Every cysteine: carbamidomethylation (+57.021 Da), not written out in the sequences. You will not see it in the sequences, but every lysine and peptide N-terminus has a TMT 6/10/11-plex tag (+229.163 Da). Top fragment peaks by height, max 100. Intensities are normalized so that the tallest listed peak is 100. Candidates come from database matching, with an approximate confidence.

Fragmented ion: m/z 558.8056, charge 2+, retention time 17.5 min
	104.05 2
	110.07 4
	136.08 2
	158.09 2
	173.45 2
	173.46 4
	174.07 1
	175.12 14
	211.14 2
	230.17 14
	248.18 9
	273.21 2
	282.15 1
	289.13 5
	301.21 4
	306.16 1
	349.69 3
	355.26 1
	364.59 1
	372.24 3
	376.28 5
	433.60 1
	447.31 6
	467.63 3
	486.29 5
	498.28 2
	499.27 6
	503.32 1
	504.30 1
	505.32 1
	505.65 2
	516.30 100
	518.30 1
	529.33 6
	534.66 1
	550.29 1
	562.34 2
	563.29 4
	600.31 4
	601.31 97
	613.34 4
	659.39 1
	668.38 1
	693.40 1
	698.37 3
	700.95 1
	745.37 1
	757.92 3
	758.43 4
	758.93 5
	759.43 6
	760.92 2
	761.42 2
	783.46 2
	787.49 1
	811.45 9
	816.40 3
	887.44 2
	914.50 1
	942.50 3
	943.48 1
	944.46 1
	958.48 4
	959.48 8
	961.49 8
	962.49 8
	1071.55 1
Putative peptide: AANDPLMR (prob. 99%)
Theoretical neutral mass: 1115.5960 Da
Mass error: +0.6 ppm
Matched intensity: 68%
Backbone bonds with an ion: 7 of 7
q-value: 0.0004
Species: Homo sapiens
Stretches of unproven order: none
Interpreted peaks: y1 = 175.12 | y2 = 306.16 | y4 = 516.30 | y6 = 745.37 | y7 = 816.40 | b1 = 301.21 | b2 = 372.24 | b3 = 486.29 | b4 = 601.31 | b5 = 698.37 | b6 = 811.45 | b7 = 942.50 | y1-NH3 = 158.09 | y2-NH3 = 289.13 | y4-H2O = 498.28 | y4-NH3 = 499.27 | a1 = 273.21 | a6 = 783.46 | a7 = 914.50 | parent-NH3^2 = 550.29 | int(PL) = 211.14 | M immonium = 104.05 | cleaved tag = 230.17

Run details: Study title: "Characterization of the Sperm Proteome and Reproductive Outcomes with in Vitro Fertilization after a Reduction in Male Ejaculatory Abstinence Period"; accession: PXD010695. The sample was taken from Homo sapiens. Digest: trypsin. Fragment spectra were generated by HCD and measured on Orbitrap Fusion.